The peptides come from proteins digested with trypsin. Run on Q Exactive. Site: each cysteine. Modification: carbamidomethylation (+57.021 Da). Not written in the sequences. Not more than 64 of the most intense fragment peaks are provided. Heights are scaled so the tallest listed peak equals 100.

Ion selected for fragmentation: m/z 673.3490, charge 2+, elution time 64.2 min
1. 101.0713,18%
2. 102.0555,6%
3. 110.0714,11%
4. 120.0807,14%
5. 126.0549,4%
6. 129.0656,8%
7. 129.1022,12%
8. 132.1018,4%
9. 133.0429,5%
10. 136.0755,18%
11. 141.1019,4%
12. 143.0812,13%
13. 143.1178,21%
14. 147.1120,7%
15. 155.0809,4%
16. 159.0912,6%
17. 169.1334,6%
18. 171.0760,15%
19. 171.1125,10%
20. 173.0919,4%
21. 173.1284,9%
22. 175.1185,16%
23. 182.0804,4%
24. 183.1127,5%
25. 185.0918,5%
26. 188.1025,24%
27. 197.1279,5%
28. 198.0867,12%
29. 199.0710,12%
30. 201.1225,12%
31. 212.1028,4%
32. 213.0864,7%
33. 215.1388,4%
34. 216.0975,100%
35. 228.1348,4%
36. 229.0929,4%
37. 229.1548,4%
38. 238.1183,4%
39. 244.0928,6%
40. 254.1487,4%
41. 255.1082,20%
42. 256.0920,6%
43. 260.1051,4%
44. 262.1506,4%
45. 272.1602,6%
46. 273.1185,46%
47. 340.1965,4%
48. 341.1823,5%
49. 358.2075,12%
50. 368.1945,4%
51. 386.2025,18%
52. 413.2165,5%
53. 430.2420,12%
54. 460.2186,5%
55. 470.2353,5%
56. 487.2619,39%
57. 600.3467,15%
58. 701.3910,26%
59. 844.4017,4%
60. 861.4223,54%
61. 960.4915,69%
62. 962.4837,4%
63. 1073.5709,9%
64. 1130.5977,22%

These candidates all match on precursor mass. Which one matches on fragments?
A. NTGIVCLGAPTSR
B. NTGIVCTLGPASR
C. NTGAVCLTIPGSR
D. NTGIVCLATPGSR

B
Ion matches (b and y): 10 for A, 13 for B, 6 for C and 10 for D.

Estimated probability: 0.99
Ion assignments: 133.0429 C(cam) immonium | 143.1178 GI-CO internal | 155.0809 GP internal | 171.1125 GI internal | 175.1185 y1 | 188.1025 a2 | 197.1279 TL-H2O internal | 198.0867 b2-H2O | 199.0710 b2-NH3 | 215.1388 TL internal | 216.0975 b2 | 254.1487 TGI-H2O internal | 255.1082 b3-H2O | 256.0920 b3-NH3 | 260.1051 VC internal | 262.1506 y2 | 272.1602 TGI internal | 273.1185 b3 | 358.2075 a4 | 368.1945 b4-H2O | 386.2025 b4 | 413.2165 y4-NH3 | 430.2420 y4 | 470.2353 y5-NH3 | 487.2619 y5 | 600.3467 y6 | 701.3910 y7 | 844.4017 y8-NH3 | 861.4223 y8 | 960.4915 y9 | 1073.5709 y10 | 1130.5977 y11